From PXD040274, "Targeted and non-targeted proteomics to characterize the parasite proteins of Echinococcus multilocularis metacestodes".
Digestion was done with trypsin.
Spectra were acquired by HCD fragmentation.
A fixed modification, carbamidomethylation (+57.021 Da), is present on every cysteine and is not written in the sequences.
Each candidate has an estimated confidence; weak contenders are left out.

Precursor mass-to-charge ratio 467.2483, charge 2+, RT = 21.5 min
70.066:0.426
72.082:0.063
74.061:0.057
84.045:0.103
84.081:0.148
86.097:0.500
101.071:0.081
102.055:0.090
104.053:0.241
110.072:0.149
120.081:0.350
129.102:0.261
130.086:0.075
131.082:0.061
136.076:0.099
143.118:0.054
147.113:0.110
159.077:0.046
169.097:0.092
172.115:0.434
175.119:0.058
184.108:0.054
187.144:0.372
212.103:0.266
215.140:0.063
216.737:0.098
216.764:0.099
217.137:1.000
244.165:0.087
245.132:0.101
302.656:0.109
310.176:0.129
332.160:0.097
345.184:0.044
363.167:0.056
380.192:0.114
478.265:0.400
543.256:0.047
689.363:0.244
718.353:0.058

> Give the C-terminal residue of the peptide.
Lysine, written K.

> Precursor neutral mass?
First m/z − 1.00728, then × 2: 932.482 Da.

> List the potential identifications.
MIPNPAYK, probability 95%

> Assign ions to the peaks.
m/z 217.137: a2
m/z 86.097: imm(L/I)
m/z 70.066: imm(P)
m/z 478.265: y4
m/z 212.103: int. PN
m/z 129.102: y1-H2O
m/z 689.363: y6
m/z 104.053: imm(M)
m/z 84.081: imm(K-NH3)
m/z 310.176: y2
m/z 380.192: int. PNPA
m/z 147.113: y1
m/z 245.132: b2
m/z 136.076: imm(Y)
m/z 332.160: int. PAY
m/z 169.097: int. PA
m/z 130.086: y1-NH3
m/z 184.108: int. PN-CO
m/z 543.256: int. PNPAY
m/z 345.184: y6²⁺